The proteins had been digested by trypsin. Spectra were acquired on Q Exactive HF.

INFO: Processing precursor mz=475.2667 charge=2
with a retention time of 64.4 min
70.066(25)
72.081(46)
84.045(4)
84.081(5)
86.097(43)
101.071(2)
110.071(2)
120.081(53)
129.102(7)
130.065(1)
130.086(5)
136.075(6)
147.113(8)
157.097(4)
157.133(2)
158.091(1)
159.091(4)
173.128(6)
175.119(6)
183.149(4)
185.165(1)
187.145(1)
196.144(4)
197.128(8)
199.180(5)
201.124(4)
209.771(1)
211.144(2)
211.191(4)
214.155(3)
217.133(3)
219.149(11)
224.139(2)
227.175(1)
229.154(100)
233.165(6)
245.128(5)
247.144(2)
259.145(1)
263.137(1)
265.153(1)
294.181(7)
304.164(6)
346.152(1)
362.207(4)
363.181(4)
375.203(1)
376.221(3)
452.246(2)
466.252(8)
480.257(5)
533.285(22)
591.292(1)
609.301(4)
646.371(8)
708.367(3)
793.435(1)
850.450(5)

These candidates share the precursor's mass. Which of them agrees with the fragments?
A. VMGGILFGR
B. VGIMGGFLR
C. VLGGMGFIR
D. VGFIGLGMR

It's D: VGFIGLGMR. Matched b and y ions: 2 for A, 4 for B, 2 for C and 8 for D.

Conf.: high, 98%
Peak labels: V immonium = 72.081, L/I immonium = 86.097, F immonium = 120.081, a2 = 129.102, b2 = 157.097, y1-NH3 = 158.091, y1 = 175.119, b3 = 304.164, y3-NH3 = 346.152, y3 = 363.181, int. GFIG = 375.203, y5 = 533.285, y6 = 646.371, y7 = 793.435, y8 = 850.450